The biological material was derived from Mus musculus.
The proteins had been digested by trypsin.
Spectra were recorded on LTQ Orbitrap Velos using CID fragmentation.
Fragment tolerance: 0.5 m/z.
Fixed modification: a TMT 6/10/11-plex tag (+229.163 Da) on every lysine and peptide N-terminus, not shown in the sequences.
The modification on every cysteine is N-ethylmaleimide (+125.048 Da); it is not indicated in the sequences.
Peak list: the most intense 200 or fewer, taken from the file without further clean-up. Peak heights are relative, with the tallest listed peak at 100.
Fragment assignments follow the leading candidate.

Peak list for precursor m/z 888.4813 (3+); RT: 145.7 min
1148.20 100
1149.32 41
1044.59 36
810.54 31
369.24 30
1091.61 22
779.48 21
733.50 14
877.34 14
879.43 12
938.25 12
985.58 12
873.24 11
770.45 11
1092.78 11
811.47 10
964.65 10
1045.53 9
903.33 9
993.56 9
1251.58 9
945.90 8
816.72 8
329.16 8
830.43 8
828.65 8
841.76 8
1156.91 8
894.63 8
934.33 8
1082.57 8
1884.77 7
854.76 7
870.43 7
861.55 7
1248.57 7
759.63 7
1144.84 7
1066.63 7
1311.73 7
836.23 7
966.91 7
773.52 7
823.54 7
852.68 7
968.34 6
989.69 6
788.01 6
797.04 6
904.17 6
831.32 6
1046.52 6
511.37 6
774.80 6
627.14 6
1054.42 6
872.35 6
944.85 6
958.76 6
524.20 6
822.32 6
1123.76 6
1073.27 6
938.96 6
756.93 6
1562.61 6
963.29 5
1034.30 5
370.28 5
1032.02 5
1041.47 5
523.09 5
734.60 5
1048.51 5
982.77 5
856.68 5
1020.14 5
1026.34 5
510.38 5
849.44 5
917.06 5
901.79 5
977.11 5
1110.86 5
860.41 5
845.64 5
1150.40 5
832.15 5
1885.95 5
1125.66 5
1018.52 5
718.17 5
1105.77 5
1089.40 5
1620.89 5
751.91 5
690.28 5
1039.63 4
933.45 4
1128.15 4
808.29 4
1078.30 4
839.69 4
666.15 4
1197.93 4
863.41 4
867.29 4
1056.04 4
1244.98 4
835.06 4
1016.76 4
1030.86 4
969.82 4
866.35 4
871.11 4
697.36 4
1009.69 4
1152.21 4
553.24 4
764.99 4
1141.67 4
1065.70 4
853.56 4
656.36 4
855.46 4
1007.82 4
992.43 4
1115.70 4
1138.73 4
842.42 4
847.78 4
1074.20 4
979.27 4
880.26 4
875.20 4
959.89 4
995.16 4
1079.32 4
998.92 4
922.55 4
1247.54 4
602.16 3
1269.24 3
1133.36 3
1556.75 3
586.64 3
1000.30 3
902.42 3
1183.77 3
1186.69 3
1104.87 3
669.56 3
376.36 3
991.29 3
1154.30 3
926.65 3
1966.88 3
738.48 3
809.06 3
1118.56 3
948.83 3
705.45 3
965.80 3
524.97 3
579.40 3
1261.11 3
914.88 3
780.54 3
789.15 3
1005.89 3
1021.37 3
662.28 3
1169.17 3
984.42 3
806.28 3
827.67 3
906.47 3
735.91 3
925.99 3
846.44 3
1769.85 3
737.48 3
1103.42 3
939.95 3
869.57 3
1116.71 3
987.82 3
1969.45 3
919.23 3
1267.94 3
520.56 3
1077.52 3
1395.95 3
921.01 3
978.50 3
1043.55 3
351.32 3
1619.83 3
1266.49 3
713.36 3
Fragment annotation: 1148.20: b19++; 1044.59: b8; 810.54: y14++; 369.24: y3; 1091.61: b18++; 779.48: y7; 733.50: b5 or y12++; 770.45: b12++; 1045.53: b8 iso1; 993.56: y9; 329.16: b1; 830.43: b6; 1311.73: b11; 370.28: y3 iso1; 1141.67: b9; 780.54: y7 iso1; 1619.83: y14
Candidates:
1. VPPPLPDVPGICMVDPEALPPR (secure)
Molecular formula: C119[13C]4H196N27[15N]O33S2
Calculated monoisotopic mass: 2662.4066 Da
Precursor error: +5.8 ppm
Intensity explained: 26%
Protein match: Microtubule-associated protein 1S (Map1s, Q8C052)
Species: Mus musculus
Neutral mass: 2662.422 Da